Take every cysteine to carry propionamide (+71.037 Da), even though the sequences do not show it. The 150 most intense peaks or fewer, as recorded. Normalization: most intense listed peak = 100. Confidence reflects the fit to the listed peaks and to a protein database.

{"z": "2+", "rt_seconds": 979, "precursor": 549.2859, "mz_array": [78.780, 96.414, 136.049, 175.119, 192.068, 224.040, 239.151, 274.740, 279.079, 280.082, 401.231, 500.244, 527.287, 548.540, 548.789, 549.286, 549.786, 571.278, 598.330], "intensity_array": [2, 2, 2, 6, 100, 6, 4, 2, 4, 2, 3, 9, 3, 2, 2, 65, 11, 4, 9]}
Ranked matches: {"VREDAPPGTR": "highly likely, 90%"}
Mass error: -4.8 ppm | Cleavages seen: 3 of 9 | From protein: Protocadherin gamma-C3 (Pcdhgc3, Q91XX1) | Protein positions: 253-262 | Taxon: Mus musculus | Measured neutral mass: 1096.557 Da
Peaks accounted for: 175.119 (y1 +R) | 527.287 (y5) | 598.330 (y6 +A) | 500.244 (b4) | 571.278 (b5 +A) | 239.151 (b2-NH3) | 549.286 (p^2) | 549.786 (p^2 13C)

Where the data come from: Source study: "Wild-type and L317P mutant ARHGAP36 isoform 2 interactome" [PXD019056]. The biological material was derived from Mus musculus. Sample conditions: strain: NIH-3T3; material: fibroblast cells; treatment: retroviral transduction of ARHGAP36-LAP; time: 24 hours after transduction; medium: DMEM with 10% calf serum; extract: LAP tandem affinity purification (anti-GFP and S-protein beads), on-bead digest. The sample was digested using trypsin.